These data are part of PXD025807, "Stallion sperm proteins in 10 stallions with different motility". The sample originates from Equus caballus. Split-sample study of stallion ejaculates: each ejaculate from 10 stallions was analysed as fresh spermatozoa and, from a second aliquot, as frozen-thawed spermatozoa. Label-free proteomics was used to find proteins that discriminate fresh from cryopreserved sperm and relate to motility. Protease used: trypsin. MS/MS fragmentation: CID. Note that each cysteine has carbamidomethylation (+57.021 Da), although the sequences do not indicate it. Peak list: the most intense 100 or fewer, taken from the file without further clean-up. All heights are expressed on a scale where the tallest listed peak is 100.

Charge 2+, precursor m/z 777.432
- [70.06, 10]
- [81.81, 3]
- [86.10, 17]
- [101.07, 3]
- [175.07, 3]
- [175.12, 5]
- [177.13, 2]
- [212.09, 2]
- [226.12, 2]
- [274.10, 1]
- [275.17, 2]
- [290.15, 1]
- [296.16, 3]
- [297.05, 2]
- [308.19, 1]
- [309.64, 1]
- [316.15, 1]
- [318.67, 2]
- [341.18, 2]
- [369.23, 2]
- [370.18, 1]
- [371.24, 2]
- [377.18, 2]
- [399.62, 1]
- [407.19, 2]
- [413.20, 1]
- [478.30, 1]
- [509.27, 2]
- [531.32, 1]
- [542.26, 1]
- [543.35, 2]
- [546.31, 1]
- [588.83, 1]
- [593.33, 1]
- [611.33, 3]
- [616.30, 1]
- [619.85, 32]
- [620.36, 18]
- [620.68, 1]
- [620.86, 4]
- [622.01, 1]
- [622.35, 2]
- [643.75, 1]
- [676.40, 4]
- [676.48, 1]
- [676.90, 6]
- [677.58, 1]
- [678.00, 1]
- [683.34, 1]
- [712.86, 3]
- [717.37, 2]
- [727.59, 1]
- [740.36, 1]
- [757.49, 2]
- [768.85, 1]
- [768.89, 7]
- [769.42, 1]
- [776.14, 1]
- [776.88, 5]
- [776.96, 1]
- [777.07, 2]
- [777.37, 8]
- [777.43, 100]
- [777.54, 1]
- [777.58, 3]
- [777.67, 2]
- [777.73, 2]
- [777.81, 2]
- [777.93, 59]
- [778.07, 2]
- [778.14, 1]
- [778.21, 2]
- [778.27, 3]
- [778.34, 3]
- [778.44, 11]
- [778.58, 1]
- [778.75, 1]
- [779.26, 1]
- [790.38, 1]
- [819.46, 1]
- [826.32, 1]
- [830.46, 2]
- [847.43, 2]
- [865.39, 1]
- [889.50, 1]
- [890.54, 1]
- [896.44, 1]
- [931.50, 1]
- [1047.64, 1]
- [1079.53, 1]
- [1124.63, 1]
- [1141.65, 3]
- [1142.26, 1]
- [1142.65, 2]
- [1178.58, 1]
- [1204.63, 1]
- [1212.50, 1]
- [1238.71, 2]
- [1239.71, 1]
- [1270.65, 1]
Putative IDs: {"SDLPPLTLEGIKDR": "confident, 99%"}
PTMs: none | Monoisotopic mass: 1552.8461 Da | Share of listed intensity explained: 53% | Cleavages seen: 8 of 13 | Organism: Equus caballus | Observed mass: 1552.849 Da | Peptide ends: one end was not made by the enzyme | Stretches of unproven order: S1-D2, P5-T7, E9-G10, I11-K12
Assigned peaks:
- 175.12: y1
- 290.15: y2
- 531.32: y4
- 717.37: y6
- 830.46: y7
- 1141.65: y10
- 1238.71: y11
- 619.85: y11²⁺
- 676.40: y12²⁺
- 316.15: b3
- 413.20: b4
- 1124.63: y10-NH3
- 611.33: y11-NH3²⁺
- 819.46: b8-H2O
- 175.07: a2
- 777.43: precursor²⁺
- 308.19: internal LPP
- 70.06: imm(P)
- 86.10: imm(L/I)
- 620.36: y11²⁺ isotope
- 620.86: y11²⁺ 2nd isotope
- 676.90: y12²⁺ isotope
- 1142.65: y10 isotope
- 1239.71: y11 isotope